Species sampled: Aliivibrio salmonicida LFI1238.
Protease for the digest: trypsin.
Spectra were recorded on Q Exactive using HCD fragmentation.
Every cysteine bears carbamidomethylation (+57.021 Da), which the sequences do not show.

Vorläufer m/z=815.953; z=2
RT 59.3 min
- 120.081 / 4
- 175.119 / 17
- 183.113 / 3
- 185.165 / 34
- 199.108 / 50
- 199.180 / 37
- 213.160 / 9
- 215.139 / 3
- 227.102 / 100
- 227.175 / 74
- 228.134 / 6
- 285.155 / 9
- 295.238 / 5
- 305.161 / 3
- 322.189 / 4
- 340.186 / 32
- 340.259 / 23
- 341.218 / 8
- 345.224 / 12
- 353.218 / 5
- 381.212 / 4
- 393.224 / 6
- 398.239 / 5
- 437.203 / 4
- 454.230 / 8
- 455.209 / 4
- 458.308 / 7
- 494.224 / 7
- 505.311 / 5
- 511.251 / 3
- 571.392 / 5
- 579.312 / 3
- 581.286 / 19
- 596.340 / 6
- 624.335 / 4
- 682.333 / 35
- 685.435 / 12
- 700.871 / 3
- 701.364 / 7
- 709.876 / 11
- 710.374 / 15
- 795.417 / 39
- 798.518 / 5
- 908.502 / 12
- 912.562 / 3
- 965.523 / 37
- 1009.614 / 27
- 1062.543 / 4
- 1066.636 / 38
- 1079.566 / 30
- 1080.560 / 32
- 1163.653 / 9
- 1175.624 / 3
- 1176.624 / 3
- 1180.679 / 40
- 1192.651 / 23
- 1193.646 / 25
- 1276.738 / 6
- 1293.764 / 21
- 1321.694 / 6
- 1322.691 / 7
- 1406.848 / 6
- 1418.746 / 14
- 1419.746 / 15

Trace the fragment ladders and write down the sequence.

Given a precursor m/z of 815.953 and a charge of 2+, the neutral mass equals 1629.891 Da.

In the y series, reading runs from the C-terminus and begins at water plus a proton (19.018):
y1 175.119: +156.101 = R
y2 322.189: +147.070 = F
y3 393.224: +71.035 = A
y5 581.286: +188.062 = a gap that may be G + M, or S + T (this step gives no order)
y6 682.333: +101.047 = T
y7 795.417: +113.084 = L/I
y8 908.502: +113.085 = L/I
y9 965.523: +57.021 = G
y10 1079.566: +114.043 = N
y11 1192.651: +113.085 = L/I
y12 1321.694: +129.043 = E
y13 1418.746: +97.052 = P
MH+ - last y ion: 212.15 = a gap that may be L/I + V (this step gives no order)

The steps fix (212.15 Da)PELNGLLT(188.062 Da)AFR, where a mass stands for residues that they leave open. I and L are not distinguished.

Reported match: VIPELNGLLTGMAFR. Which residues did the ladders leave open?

VI weighs 212.152, for the gap of 212.15.
GM weighs 188.062, for the gap of 188.062.
Peptide mass: 1629.891 Da (calculated).

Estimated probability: 0.99
Assigned peaks: 795.417 y7, 965.523 y9, 682.333 y6, 185.165 a2, 340.186 int. IPE, 1080.560 y10 isotope, 1079.566 y10, 1193.646 y11 isotope, 1192.651 y11, 581.286 y5, 175.119 y1, 710.374 y13++ isotope, 1419.746 y13 isotope, 1418.746 y13, 908.502 y8, 709.876 y13++, 285.155 int. LNG, 213.160 b2, 454.230 int. PELN, 1322.691 y12 isotope, 701.364 y13-NH3++, 1321.694 y12, 393.224 y3, 398.239 int. LNGL, 120.081 imm(F), 1062.543 y10-NH3, 322.189 y2, 624.335 int. PELNGL, 511.251 int. PELNG, 1176.624 y11-NH3 isotope, 1175.624 y11-NH3, 305.161 y2-NH3, 700.871 y13-H2O++